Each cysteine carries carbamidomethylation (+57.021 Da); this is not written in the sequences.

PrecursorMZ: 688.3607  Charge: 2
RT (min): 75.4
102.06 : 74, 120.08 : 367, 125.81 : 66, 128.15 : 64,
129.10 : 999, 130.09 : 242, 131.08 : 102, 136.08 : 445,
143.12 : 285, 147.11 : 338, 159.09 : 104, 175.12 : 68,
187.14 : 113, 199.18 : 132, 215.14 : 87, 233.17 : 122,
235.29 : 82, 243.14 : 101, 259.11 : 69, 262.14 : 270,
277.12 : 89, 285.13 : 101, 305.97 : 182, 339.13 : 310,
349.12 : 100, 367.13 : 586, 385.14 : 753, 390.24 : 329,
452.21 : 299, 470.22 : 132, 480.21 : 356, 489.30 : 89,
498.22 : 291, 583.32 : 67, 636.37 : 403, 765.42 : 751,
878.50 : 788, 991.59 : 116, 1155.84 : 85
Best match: [-17.0265]-QDGTIIEFVKDK
Confidence: 99%
Could also be: none found
Mods: cyclisation to pyroglutamate on the N-terminus | Chemical formula: C62H98N14O21 | Monoisotopic mass: 1374.7031 Da | Error: +2.7 ppm | Intensity explained: 73% | Protein match: DUF4116 domain-containing protein (CD630_27510, Q183I8) | Protein positions: 73-84 | Organism: Clostridioides difficile | Order not shown by the fragments: Q1-T4
Fragment matches: {"102.06": "imm E", "120.08": "imm F", "129.10": "y1-18", "130.09": "y1-17", "147.11": "y1", "187.14": "TI-28 internal", "215.14": "TI internal", "259.11": "EF-18 internal", "262.14": "y2", "277.12": "EF internal", "367.13": "b4-18", "385.14": "b4", "390.24": "y3", "470.22": "a5", "480.21": "b5-18", "489.30": "y4", "498.22": "b5", "636.37": "y5", "765.42": "y6", "878.50": "y7", "991.59": "y8"}

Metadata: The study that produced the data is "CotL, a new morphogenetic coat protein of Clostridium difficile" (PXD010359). The specimen is from Clostridioides difficile 630. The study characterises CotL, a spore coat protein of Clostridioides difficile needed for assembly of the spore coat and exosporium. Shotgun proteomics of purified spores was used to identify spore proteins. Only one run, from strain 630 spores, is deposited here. Experimental condition: strain: 630; material: spores; extract: total spore proteins, urea 8 M. Digestion of the proteins employed trypsin. MS/MS on Q Exactive HF, fragmentation by HCD.